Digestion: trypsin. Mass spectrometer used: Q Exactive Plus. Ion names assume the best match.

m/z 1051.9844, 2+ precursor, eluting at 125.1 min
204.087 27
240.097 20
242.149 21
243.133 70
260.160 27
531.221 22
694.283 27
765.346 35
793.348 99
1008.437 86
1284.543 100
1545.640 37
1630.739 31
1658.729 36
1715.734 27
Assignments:
260.160: y2 +QL
531.221: b5
694.283: b6 +Y
793.348: b7 +V
1008.437: b9 +SQ
1284.543: b11 +FE
1545.640: b14 +SSS
1658.729: b15 +L
1715.734: b16 +G
242.149: y2-H2O
243.133: y2-NH3
765.346: a7
1630.739: a15
Peptide call: DSGRDYVSQFESSSLGQQL (0.99)
PTMs: none
Chemical formula: C88H135N25O35
Theoretical neutral mass: 2101.9552 Da
Error: -0.5 ppm
Explained intensity: 93%
Bonds covered: 9 of 18
Residues whose order the peaks leave open: D1-D5, S8-Q9, F10-E11, Q18-L19